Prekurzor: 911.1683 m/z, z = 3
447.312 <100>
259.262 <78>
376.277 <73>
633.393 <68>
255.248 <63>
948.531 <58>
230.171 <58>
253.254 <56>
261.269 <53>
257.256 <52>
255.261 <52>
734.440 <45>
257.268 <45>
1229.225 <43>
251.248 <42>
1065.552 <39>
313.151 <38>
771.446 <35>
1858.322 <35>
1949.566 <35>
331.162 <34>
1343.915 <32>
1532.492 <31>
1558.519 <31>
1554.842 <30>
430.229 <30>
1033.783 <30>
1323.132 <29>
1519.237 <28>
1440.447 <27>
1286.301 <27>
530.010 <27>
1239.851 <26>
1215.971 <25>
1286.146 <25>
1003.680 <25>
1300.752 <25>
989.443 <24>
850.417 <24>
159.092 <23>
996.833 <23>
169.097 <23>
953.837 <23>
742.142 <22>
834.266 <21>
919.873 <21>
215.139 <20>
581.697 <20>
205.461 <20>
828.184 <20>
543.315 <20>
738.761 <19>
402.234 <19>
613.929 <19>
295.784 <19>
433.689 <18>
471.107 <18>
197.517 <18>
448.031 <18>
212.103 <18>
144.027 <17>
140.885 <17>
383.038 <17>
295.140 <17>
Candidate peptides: {"VGSSVIITC[Carbamidomethyl]TIVSNPAAIDVTWAK[TMT6plex]": "very likely"}
Intensity explained: 28%
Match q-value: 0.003
Protein: Hemicentin (MGAL_10B047027, A0A8B6FU41)
Location: 2167-2190
Fragment assignments:
447.31,y2
376.28,y1
633.39,y3
948.53,y6
230.17,intact tag
734.44,y4
313.15,b4-H2O
331.16,b4
430.23,b5
1300.75,y10
159.09,imm W
543.32,b6
402.23,a5

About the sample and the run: In terms of species, the sample is from Mytilus galloprovincialis. Recorded for this sample: material: oocytes; multiplexed conditions: seawater control, DMSO 1.5 M, ethylene glycol 1.5 M, each cryoprotectant with flash freezing or monitored slow freezing; fraction: 6. Proteins were proteolysed with trypsin. Note that the instrument was LTQ Orbitrap Elite.